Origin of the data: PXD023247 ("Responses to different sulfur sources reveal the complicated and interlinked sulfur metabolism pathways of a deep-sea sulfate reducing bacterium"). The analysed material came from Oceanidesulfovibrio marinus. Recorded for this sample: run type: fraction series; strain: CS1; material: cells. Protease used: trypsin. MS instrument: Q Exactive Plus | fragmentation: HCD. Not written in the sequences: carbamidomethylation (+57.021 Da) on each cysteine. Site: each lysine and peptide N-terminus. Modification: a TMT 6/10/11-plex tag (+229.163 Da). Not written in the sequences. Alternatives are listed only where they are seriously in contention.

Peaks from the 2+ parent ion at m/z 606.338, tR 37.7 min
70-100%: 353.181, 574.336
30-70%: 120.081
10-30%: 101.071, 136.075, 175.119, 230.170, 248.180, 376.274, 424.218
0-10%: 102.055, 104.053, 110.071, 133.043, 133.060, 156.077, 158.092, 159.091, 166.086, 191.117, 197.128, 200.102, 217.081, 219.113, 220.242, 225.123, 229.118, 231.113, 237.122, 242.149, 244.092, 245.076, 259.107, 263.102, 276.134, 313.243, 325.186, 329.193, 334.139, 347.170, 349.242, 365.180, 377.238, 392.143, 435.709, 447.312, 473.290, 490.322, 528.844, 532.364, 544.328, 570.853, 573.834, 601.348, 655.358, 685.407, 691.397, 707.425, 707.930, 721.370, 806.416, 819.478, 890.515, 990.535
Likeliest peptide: FLISEAM[Oxidation]R
P(correct): 90%
Other possibilities: none
Explained intensity: 38%; Cleavages seen: 5 of 7; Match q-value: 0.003; Protein match: L-aspartate oxidase (nadB, A0ABX6NBU5); Taxon: Oceanidesulfovibrio marinus; Measured neutral mass: 1210.661 Da; Order not shown by the fragments: I3-E5
What each peak is:
  102.055 imm(E)
  104.053 imm(M)
  120.081 imm(F)
  158.092 y1-NH3
  175.119 y1
  230.170 whole tag
  329.193 y3-CH4SO
  349.242 a1
  377.238 b1
  490.322 b2
  574.336 precursor-CH4SO 2+
  819.478 b5
  890.515 b6